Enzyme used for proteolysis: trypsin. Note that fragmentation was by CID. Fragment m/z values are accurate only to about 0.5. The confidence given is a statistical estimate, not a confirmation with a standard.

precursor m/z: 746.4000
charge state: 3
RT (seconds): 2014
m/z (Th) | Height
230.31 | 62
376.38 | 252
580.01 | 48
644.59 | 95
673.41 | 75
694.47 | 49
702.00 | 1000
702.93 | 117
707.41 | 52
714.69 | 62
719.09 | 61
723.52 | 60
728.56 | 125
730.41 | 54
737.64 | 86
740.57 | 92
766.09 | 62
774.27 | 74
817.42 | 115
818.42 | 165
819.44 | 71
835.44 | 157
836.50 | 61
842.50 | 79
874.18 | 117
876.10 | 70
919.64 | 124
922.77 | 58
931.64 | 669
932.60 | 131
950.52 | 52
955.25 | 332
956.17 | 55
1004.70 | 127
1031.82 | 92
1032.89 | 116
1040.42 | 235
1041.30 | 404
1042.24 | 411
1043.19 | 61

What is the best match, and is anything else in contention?
[+229.1629]-VASGEQK[+229.1629]EDQSEDK[+229.1629], probability 99%

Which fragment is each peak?
702.00	b9^2+
931.64	b13^2+
955.25	y13^2+
376.38	y1
818.42	y5-17
835.44	y5
919.64	y12^2+
874.18	b12^2+
817.42	y5-18
644.59	b8^2+
740.57	precursor-18^3+
673.41	b5
819.44	y5-17 isotope
876.10	y11^2+
766.09	b10^2+
719.09	y8^2+
836.50	y5 isotope
950.52	y6
707.41	y4
580.01	b7^2+